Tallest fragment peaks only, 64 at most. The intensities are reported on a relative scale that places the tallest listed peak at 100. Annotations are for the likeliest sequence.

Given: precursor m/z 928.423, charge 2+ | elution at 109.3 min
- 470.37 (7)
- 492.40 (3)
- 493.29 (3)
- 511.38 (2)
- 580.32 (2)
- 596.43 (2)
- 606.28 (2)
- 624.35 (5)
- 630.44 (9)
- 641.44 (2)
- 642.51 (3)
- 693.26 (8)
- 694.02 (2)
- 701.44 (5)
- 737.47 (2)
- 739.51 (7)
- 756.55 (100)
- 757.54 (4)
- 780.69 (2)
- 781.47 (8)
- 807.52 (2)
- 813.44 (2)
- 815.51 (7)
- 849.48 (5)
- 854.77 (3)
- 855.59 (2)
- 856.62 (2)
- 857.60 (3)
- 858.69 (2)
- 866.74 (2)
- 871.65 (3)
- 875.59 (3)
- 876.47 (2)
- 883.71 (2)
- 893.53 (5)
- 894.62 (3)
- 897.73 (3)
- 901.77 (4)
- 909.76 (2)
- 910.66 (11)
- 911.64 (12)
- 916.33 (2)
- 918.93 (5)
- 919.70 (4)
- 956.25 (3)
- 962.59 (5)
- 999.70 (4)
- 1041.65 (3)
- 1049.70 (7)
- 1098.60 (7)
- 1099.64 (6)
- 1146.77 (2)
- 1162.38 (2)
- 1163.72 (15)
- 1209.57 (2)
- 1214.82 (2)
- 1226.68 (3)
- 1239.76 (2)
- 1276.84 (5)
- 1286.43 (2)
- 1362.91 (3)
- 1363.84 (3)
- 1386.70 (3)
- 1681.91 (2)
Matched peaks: 470.37 is y4, 630.44 is y5, 701.44 is y6, 815.51 is y7, 962.59 is y8, 1049.70 is y9, 1163.72 is y10, 1276.84 is y11, 580.32 is b4, 693.26 is b5, 807.52 is b6, 1041.65 is b8, 1226.68 is b10, 1386.70 is b11, 1681.91 is b14, 1209.57 is b10-NH3
Peptide call: YDDWINSFNAC[Carbamidomethyl]PVVR, probability 0.99
PTMs: carbamidomethylation on C11
Elemental formula: C83H118N22O25S
Explained intensity: 24%
Bond coverage: 9 of 14
Observed mass: 1854.831 Da

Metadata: The origin of the sample is Staphylococcus aureus subsp. aureus str. Newman. Sample conditions: strain: Newman; material: cells; medium: chemically defined medium without methionine; treatment: methionine addition after methionine deprivation; dose: 10 mM methionine; time: 240 min after methionine addition; method: Orbitrap Elite, label-free. Proteins were digested with trypsin. These are CID spectra. Fragment m/z values are accurate only to about 0.5.